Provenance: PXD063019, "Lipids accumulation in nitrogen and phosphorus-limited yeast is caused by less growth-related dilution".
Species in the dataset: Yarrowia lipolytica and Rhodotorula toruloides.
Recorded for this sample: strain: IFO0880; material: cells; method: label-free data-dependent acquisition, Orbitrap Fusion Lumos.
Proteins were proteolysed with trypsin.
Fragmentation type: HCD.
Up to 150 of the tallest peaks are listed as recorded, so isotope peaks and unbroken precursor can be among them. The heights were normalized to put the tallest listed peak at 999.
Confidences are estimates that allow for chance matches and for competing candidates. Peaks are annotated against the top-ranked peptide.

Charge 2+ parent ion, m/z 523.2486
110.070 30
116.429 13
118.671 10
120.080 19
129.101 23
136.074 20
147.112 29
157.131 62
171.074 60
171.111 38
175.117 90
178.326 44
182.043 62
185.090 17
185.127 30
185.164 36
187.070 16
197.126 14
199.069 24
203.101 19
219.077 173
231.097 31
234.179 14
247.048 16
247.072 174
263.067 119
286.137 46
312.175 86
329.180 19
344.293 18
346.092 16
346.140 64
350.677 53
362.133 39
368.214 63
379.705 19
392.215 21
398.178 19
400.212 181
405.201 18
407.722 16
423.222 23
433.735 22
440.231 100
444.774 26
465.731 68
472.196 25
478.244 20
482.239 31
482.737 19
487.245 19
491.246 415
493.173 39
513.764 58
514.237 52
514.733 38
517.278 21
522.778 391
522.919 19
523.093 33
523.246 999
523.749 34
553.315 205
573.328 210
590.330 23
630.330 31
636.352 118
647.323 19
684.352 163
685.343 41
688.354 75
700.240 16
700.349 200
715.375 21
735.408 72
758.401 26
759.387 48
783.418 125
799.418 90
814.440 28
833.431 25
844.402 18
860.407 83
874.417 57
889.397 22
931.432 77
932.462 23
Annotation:
175.117 → y1 +R
312.175 → y2 +H
440.231 → y3 +Q
553.315 → y4 +L
700.349 → y5 +M(+15.99)
350.677 → y5^2+
799.418 → y6 +V
400.212 → y6^2+
465.731 → y7^2+ +M
247.072 → b2 +DM
346.140 → b3 +V
493.173 → b4 +M(+15.99)
636.352 → y5-64
368.214 → y6-64^2+
433.735 → y7-64^2+
219.077 → a2
491.246 → p-64^2+
514.237 → p-18^2+
514.733 → p-17^2+
523.246 → p^2+
110.070 → immonium H
523.749 → p^2+ isotope
Best hit: DMVM(+15.99)LQHR
Estimated confidence: secure
Error: -1.7 ppm; Intensity explained: 54%; Bond coverage: 7 of 7